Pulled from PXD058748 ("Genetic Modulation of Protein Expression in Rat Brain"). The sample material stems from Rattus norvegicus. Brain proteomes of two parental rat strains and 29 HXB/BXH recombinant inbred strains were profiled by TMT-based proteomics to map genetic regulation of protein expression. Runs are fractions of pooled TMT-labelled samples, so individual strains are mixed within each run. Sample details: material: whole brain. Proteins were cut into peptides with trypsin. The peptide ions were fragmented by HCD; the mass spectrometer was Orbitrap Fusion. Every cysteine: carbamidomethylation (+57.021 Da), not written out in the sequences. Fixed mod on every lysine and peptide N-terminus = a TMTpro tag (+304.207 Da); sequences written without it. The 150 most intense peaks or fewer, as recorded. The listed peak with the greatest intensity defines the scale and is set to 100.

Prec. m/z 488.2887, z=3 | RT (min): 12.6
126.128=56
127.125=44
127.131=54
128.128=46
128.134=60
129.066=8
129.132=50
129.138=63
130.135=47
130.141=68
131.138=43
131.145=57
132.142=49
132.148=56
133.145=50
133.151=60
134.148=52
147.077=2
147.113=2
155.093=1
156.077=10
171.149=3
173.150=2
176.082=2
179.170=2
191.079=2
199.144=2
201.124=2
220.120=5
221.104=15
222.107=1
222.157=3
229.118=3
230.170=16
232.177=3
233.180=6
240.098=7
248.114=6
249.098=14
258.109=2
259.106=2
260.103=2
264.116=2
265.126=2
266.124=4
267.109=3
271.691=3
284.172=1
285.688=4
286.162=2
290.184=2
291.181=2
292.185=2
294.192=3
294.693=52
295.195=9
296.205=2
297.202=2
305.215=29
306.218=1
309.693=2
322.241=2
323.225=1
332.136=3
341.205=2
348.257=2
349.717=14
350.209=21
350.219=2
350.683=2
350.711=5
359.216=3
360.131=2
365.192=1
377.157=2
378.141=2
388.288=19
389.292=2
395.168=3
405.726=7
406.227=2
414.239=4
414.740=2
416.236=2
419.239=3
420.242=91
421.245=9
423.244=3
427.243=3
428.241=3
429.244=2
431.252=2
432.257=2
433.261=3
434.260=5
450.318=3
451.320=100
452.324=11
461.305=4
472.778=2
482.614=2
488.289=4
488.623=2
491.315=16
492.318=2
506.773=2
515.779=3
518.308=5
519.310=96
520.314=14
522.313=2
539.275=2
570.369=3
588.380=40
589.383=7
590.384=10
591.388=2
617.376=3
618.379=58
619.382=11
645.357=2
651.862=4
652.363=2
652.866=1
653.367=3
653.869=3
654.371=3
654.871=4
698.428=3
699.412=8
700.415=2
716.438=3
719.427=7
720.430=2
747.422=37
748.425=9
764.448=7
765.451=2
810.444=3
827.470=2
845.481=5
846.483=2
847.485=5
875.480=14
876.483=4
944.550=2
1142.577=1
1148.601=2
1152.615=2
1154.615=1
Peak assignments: 451.320 is y_1, 588.380 is y_2, 294.693 is y_2 2+, 716.438 is y_3, 845.481 is y_4, 423.244 is y_4 2+, 944.550 is y_5, 472.778 is y_5 2+, 522.313 is y_6 2+, 420.242 is b_1, 519.310 is b_2, 618.379 is b_3, 747.422 is b_4, 875.480 is b_5, 506.773 is b_6 2+, 570.369 is y_2-H2O, 698.428 is y_3-H2O, 699.412 is y_3-NH3, 350.209 is y_3-NH3 2+, 827.470 is y_4-H2O, 414.239 is y_4-H2O 2+, 491.315 is a_2, 590.384 is a_3, 719.427 is a_4, 847.485 is a_5, 482.614 is precursor-NH3 3+, 488.289 is precursor 3+, 171.149 is int VV-CO, 199.144 is int VV, 201.124 is int VE-CO, 229.118 is int VE, 240.098 is int EQ-H2O, 258.109 is int EQ, 266.124 is int QH, 377.157 is int EQH-H2O, 395.168 is int EQH, 305.215 is whole tag, 126.128 is tag reporter, 127.125 is tag reporter, 127.131 is tag reporter, 128.128 is tag reporter, 128.134 is tag reporter, 129.132 is tag reporter, 129.138 is tag reporter, 130.135 is tag reporter, 130.141 is tag reporter, 131.138 is tag reporter, 131.145 is tag reporter, 132.142 is tag reporter, 132.148 is tag reporter, 133.145 is tag reporter, 133.151 is tag reporter, 134.148 is tag reporter, 295.195 is y_2 2+ isotope, 306.218 is whole tag isotope, 350.711 is y_3-NH3 2+ isotope, 414.740 is y_4-H2O 2+ isotope, 421.245 is b_1 isotope, 452.324 is y_1 isotope, 488.623 is precursor 3+ isotope, 492.318 is a_2 isotope, 520.314 is b_2 isotope, 589.383 is y_2 isotope, 591.388 is a_3 isotope, 619.382 is b_3 isotope, 700.415 is y_3-NH3 isotope, 720.430 is a_4 isotope, 748.425 is b_4 isotope, 846.483 is y_4 isotope, 876.483 is b_5 isotope
ID: DVVEQHK
Assignment confidence: secure
Alternatives: none found
Molecular formula: C52[13C]14H109N13[15N]4O19
Measured neutral mass: 1461.844 Da
Order not shown by the fragments: none